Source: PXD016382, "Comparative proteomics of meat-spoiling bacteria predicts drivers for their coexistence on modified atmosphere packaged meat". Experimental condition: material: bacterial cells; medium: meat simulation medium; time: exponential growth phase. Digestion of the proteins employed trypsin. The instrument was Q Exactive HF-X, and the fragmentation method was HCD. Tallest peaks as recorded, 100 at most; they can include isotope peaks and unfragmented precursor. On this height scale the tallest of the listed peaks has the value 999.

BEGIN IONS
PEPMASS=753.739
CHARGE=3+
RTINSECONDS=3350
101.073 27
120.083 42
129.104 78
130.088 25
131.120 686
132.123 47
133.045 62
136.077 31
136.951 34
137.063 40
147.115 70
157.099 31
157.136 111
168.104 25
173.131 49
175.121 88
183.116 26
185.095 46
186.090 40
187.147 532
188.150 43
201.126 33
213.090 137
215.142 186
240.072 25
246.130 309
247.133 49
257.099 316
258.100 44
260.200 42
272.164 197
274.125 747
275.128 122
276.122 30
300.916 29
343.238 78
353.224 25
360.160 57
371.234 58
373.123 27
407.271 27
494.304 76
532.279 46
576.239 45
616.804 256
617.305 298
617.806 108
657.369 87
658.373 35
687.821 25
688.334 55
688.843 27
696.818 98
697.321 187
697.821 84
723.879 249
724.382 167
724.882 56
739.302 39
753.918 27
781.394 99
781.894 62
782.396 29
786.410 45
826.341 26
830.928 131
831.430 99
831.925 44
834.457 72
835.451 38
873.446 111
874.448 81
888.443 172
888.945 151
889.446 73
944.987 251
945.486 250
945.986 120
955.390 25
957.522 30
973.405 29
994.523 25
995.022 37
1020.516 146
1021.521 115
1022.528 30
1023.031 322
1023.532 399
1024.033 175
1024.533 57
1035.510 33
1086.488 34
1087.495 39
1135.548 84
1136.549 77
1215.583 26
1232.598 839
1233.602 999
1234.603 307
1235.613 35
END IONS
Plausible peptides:
1) TIGVLDVDAPITNRFDEIDR (almost certain)
Monoisotopic mass: 2258.1543 Da | Bonds covered: 9 of 19 | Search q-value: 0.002 | Stretches of unproven order: T1-I2, A9-D16, E17-D19
Annotated peaks:
120.083: immonium F
137.063: y2-NH3²⁺
175.121: y1
187.147: a2
188.150: a2 isotope
215.142: b2
272.164: b3
343.238: a4
353.224: b4-H2O
371.234: b4
532.279: y4
723.879: y12²⁺
724.382: y12²⁺ isotope
724.882: y12²⁺ 2nd isotope
781.394: y13²⁺
781.894: y13²⁺ isotope
782.396: y13²⁺ 2nd isotope
830.928: y14²⁺
831.430: y14²⁺ isotope
831.925: y14²⁺ 2nd isotope
888.443: y15²⁺
888.945: y15²⁺ isotope
889.446: y15²⁺ 2nd isotope
944.987: y16²⁺
945.486: y16²⁺ isotope
945.986: y16²⁺ 2nd isotope
994.523: y17²⁺
995.022: y17²⁺ isotope
1023.031: y18²⁺
1023.532: y18²⁺ isotope
1024.033: y18²⁺ 2nd isotope
1024.533: y18²⁺ 3rd isotope
Probable co-eluting peptide: IC[Carbamidomethyl]PDFSEYSFLK (2+), giving y1 147.115, y2 260.200, b2 274.125, y3 407.271, y4 494.304, y5 657.369, y6 786.410, y7 873.446, y8 1020.516, y9 1135.548, y10 1232.598